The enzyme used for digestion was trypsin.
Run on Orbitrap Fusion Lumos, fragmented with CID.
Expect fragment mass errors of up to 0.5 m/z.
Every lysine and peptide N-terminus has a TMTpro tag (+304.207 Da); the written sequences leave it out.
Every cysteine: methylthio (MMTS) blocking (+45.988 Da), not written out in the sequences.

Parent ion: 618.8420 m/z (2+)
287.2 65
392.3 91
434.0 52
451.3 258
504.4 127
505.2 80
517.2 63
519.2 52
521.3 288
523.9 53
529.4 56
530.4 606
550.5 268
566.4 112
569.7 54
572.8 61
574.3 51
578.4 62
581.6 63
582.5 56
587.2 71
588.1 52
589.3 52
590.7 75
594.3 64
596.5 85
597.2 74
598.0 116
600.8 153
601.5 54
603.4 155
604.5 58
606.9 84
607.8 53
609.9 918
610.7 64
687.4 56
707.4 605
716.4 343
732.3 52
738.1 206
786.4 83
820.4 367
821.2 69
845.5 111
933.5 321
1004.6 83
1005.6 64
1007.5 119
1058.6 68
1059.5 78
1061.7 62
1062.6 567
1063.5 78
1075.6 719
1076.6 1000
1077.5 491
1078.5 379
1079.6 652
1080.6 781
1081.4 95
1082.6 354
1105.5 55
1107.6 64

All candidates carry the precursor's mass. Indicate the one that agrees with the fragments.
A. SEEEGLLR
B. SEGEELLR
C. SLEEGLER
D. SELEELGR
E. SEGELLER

The answer is E, SEGELLER. The matched b and y ions number 6 for A, 8 for B, 8 for C, 7 for D and 10 for E.

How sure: 99%
Peak assignments: y2-NH3 (287.2), b1 (392.3), b2 (521.3), y4 (530.4), b3 (578.4), p-H2O(2+) (609.9), b4 (707.4), y6 (716.4), b5 (820.4), y7 (845.5), b6 (933.5), b7 (1062.6), b7+i (1063.5)